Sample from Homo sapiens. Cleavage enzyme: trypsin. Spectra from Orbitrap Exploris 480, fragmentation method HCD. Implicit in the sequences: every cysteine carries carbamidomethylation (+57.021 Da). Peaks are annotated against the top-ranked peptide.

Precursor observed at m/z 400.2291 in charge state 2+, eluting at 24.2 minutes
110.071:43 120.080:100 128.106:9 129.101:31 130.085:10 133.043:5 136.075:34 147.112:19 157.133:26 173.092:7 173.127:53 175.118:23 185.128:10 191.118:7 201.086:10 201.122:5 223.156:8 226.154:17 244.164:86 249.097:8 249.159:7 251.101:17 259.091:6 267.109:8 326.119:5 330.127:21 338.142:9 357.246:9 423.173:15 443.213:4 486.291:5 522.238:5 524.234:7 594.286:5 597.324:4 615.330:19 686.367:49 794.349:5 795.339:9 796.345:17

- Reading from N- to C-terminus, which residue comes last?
  K = lysine.

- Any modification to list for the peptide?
  No, nothing to report.

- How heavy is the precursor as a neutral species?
  798.444 Da [(m/z − 1.00728) × 2].

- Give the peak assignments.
  129.101,y_1-H2O
130.085,y_1-NH3
147.112,y_1
157.133,a_2
185.128,b_2
226.154,y_2-H2O
244.164,y_2
330.127,AEE internal
357.246,y_3
443.213,b_4
486.291,y_4
597.324,y_5-H2O
615.330,y_5
686.367,y_6

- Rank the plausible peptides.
  IAEELPK [0.99]